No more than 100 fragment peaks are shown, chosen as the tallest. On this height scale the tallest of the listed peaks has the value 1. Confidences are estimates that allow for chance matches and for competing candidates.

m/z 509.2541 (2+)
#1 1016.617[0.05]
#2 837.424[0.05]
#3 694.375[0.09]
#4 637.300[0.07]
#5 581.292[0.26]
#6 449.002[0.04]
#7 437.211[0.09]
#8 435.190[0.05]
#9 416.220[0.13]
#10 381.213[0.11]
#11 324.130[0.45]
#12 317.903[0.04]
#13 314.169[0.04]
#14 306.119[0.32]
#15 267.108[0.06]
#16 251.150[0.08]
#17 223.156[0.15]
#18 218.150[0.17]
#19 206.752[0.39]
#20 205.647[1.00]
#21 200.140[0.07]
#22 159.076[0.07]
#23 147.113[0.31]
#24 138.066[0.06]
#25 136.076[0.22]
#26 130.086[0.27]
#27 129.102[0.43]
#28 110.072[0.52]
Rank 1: GEHIAEYAK
Posterior probability: 99%
Elemental formula: C45H68N12O15; Theoretical neutral mass: 1016.4927 Da; Share of listed intensity explained: 71%; Protein: Large ribosomal subunit protein uL18 (rpl18, Q9HH80); Location: 146-154; Species: Pyrococcus furiosus
Annotated peaks:
110.07  imm(H)
129.10  y1-H2O
130.09  y1-NH3
136.08  imm(Y)
147.11  y1
159.08  a2
200.14  y2-H2O
218.15  y2
223.16  int HI-CO
251.15  int HI
267.11  int EH
306.12  b3-H2O
314.17  int IAE
324.13  b3
381.21  y3
416.22  y7++
435.19  int AEYA
437.21  b4
581.29  y5
637.30  b6
694.38  y6

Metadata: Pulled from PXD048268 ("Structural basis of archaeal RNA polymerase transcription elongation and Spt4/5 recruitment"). The specimen is from Pyrococcus furiosus. Experimental condition: material: His-tag affinity eluate from cell lysate; genotype: His-tagged rpoD (RNA polymerase subunit D); treatment: pulldown bait: His-tagged RNA polymerase; time: 12 hours growth; medium: half-strength SME with yeast extract, peptone, pyruvate; setting: 95 °C, anaerobic. Proteins were subjected to digestion with trypsin. Measurements were performed with Q Exactive HF as the instrument.